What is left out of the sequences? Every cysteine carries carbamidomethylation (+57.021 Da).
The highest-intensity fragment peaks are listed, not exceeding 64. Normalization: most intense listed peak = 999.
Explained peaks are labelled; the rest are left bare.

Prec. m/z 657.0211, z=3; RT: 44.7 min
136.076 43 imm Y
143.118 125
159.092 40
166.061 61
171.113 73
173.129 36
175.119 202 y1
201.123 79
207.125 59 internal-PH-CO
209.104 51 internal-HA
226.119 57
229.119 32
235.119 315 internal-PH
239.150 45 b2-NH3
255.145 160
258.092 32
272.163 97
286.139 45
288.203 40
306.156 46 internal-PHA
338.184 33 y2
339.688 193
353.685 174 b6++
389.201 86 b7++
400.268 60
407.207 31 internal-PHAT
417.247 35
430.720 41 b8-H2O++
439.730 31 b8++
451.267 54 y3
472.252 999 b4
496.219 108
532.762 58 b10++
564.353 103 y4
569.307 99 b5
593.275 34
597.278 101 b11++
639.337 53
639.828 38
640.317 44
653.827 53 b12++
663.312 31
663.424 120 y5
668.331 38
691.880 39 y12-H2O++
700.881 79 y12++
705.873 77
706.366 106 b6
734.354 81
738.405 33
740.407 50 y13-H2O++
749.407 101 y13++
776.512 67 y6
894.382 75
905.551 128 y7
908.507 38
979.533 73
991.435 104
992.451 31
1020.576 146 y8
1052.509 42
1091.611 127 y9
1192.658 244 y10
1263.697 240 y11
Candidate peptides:
  VRTDPHATADELVLLYR | 0.99
Mods: none
Formula: C87H141N25O27
Calculated monoisotopic mass: 1968.0429 Da
Share of listed intensity explained: 66%
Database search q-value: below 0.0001
From protein: Type III pantothenate kinase (coaX, Q0RB90)
Location: 28-44
Residues whose order the peaks leave open: V1-D4

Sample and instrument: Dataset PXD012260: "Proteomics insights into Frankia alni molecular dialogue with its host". Source organism: Frankia alni ACN14a. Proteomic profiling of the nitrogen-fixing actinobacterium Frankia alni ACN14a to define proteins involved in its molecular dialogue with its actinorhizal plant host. Sample conditions: strain: ACN14a. Proteolysis: trypsin. Mass spectrometer: Q Exactive.